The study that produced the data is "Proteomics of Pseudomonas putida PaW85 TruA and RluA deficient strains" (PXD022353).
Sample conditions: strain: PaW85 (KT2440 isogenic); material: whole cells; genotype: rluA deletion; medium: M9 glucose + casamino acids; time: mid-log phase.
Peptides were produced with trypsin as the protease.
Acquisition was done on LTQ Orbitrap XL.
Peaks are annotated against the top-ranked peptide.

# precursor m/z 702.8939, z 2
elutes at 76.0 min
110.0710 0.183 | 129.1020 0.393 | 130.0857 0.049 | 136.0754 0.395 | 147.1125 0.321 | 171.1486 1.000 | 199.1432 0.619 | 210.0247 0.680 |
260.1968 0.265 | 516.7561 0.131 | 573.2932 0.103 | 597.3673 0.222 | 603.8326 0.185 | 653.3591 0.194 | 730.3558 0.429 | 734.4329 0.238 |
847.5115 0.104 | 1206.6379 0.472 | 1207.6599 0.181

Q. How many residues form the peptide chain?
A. Length: 12 residues.

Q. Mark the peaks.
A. y_1 +K 147.1125, y_2 +L 260.1968, y_5 +SHL 597.3673, y_6 +H 734.4329, y_7 +L 847.5115, y_10 +EET 1206.6379, y_10^2 603.8326, y_11^2 +V 653.3591, b_2 +VV 199.1432, b_9^2 516.7561, b_10^2 +L 573.2932, y_1-H2O 129.1020, y_1-NH3 130.0857, a_2 171.1486, immonium H 110.0710

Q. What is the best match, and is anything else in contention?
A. {"VVEETLHSHLLK": "very high"}

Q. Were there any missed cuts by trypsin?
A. None present.

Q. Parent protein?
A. NADPH-dependent 7-cyano-7-deazaguanine reductase (queF, Q88KX9), residues 170 to 181.